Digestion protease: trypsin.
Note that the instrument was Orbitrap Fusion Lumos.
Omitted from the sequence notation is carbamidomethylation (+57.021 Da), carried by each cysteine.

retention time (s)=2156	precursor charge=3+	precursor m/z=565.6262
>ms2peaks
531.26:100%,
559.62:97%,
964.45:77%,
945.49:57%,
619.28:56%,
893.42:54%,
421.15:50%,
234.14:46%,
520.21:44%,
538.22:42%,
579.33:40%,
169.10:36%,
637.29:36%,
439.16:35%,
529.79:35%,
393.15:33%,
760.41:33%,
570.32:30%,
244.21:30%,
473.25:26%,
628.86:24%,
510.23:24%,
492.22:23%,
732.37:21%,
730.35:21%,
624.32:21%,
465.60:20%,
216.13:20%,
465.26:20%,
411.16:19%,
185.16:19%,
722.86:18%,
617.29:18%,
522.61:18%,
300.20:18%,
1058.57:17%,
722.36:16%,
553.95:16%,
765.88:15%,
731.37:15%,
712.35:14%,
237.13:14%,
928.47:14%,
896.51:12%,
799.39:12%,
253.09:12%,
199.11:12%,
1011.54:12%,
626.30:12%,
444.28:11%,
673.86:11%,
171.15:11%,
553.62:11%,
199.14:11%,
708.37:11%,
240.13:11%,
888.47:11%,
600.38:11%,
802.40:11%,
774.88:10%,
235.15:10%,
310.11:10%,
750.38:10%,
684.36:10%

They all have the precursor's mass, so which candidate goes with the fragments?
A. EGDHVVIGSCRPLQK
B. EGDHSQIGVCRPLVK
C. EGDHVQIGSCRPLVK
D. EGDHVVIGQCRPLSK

Option: D; peptide: EGDHVVIGQCRPLSK.

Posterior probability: 0.99
Ion assignments:
  559.62 precursor-H2O+++
  945.49 y8+
  619.28 b6-H2O+
  421.15 b4-H2O+
  234.14 y2+
  520.21 b5-H2O+
  538.22 b5+
  579.33 y10++
  637.29 b6+
  439.16 b4+
  529.79 y9++
  760.41 y6+
  570.32 y10-H2O++
  473.25 y8++
  628.86 y11++
  510.23 a5+
  732.37 b7-H2O+
  465.60 y12+++ 13C
  216.13 y2-H2O+
  465.26 y12+++
  411.16 a4+
  722.86 b13-H2O++ 13C
  617.29 b11-H2O++
  522.61 y14+++
  1058.57 y9+
  722.36 b13-H2O++
  765.88 b14-H2O++
  731.37 b13++
  237.13 internal HV
  928.47 y8-NH3+
  253.09 internal DH
  626.30 b11++
  444.28 y4+
  171.15 internal VV-CO
  199.14 internal VV
  888.47 y7+
  600.38 y5+
  774.88 b14++
  310.11 internal GDH
  750.38 b7+